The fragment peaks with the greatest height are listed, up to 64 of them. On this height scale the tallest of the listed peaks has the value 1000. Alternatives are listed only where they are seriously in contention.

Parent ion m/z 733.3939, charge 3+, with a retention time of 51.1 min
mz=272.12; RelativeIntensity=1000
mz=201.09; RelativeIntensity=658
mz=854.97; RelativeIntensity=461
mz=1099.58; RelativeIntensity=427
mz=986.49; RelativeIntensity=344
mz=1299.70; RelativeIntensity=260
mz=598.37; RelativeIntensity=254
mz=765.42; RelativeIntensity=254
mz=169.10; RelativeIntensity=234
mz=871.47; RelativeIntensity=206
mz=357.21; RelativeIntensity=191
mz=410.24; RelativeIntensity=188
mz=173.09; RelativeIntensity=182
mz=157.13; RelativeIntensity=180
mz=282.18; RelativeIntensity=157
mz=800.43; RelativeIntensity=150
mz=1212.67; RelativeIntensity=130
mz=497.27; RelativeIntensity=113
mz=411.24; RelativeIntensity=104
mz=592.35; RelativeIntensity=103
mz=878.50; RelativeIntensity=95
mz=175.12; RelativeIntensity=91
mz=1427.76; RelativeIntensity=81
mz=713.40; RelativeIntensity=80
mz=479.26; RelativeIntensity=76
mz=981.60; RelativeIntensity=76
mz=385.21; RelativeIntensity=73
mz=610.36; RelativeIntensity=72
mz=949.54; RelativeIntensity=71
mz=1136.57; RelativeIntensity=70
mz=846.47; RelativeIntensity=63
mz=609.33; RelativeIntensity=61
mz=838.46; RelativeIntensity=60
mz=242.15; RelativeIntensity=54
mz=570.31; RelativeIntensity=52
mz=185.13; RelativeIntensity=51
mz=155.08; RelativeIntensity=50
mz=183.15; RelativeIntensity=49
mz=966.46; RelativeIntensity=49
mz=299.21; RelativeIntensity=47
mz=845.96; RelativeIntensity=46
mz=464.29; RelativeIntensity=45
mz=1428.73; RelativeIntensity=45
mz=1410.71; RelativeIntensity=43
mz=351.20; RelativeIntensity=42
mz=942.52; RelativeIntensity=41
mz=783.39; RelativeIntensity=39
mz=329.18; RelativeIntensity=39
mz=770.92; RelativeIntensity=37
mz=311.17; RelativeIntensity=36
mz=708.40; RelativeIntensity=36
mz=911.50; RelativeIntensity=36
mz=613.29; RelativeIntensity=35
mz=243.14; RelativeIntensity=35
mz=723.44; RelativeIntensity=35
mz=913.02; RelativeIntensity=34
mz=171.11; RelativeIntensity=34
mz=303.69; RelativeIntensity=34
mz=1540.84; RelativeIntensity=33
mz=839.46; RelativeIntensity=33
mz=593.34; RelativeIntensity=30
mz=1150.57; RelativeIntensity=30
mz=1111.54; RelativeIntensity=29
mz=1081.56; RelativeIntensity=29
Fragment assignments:
m/z 171.11: b2
m/z 609.33: y5
m/z 708.40: y6
m/z 765.42: y7
m/z 783.39: b8
m/z 878.50: y8
m/z 949.54: y9
m/z 1136.57: b13
Candidate: VAPISEGEPAAGGLAIGVYDALK
Estimated probability: 90%
PTMs: none
Molecular formula: C99H160N24O32
Calculated monoisotopic mass: 2197.1630 Da
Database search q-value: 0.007
Order taken from the database: V1-A2, P3-E8, P9-G13, Y19-K23

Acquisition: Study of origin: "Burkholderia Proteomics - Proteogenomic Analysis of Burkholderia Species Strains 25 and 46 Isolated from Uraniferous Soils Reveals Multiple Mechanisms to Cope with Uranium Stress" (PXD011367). Sample: Burkholderia sp. H5.7(2011). Recorded for this sample: strain: SRS-46; genome: SAMN08567954; material: cells; treatment: untreated (no uranium); dose: 0 µM uranium; time: 1 day; medium: 4 M medium with 0.04% yeast extract. Digested with trypsin. The instrument used was Q Exactive.